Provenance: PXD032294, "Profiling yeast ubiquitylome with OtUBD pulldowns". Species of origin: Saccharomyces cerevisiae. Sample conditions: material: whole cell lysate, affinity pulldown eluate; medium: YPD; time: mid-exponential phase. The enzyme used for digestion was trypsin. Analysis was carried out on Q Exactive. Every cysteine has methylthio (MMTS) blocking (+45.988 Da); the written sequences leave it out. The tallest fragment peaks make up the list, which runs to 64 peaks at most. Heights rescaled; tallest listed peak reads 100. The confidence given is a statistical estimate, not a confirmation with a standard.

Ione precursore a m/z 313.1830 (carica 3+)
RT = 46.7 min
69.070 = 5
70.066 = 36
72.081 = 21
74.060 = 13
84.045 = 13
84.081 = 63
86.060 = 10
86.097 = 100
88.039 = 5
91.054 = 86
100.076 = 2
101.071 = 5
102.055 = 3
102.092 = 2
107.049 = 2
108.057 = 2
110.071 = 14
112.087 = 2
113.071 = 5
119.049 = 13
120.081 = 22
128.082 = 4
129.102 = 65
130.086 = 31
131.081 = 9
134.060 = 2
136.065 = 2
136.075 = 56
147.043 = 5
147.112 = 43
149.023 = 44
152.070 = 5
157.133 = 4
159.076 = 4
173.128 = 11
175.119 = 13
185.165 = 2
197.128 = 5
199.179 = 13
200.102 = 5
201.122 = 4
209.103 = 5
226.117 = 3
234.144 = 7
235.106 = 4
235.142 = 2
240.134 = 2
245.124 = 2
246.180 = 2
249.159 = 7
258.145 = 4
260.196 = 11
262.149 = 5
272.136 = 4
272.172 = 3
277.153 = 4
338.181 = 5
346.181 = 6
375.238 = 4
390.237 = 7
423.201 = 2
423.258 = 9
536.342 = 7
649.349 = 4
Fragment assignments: 147.112 (y1), 74.060 (y1 2+), 260.196 (y2), 423.258 (y3), 536.342 (y4), 390.237 (y6 2+), 159.076 (b2), 258.145 (b5 2+), 129.102 (y1-H2O), 130.086 (y1-NH3), 131.081 (a2), 84.081 (Imm-K-NH3), 86.097 (Imm-L/I), 88.039 (Imm-D), 136.075 (Imm-Y)
Top candidate: GTDKLYLK (99%)
PTMs: none | Formula: C43H72N10O13 | Taxon: Saccharomyces cerevisiae | Order not fixed by the main ion series: G1-T2, D3-K4